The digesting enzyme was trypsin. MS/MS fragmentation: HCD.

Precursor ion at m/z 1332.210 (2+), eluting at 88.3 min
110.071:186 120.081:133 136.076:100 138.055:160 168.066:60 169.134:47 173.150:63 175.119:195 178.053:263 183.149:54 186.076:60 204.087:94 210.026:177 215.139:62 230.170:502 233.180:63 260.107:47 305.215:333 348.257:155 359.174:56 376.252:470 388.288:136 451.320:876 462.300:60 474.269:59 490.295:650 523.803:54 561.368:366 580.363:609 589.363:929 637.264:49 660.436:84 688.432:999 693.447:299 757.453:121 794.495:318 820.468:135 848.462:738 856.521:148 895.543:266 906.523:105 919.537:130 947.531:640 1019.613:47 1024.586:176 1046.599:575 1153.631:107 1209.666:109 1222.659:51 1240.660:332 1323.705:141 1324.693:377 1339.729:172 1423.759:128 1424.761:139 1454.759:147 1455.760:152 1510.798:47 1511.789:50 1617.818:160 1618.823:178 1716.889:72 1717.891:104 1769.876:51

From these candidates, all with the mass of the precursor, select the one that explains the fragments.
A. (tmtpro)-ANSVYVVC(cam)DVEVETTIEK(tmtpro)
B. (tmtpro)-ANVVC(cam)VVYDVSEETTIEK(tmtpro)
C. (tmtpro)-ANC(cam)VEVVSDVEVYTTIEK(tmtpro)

Option B. Matched ions (b and y): 8 for A, 23 for B and 7 for C.

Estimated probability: 0.99
Ion assignments: 451.320: y1, 580.363: y2, 693.447: y3, 794.495: y4, 895.543: y5, 1024.586: y6, 1153.631: y7, 1240.660: y8, 1339.729: y9, 1454.759: y10, 1617.818: y11, 1716.889: y12, 376.252: b1, 490.295: b2, 589.363: b3, 688.432: b4, 848.462: b5, 947.531: b6, 1046.599: b7, 1209.666: b8, 1324.693: b9, 1423.759: b10, 1510.798: b11, 1222.659: y8-H2O, 348.257: a1, 462.300: a2, 561.368: a3, 660.436: a4, 820.468: a5, 919.537: a6, 1323.705: prec-NH3²⁺, 215.139: TI internal, 260.107: VC(cam) internal, 359.174: VVC(cam) internal, 136.076: immonium Y, 305.215: intact tag, 1424.761: b10+i, 1455.760: y10+i, 1511.789: b11+i, 1618.823: y11+i, 1717.891: y12+i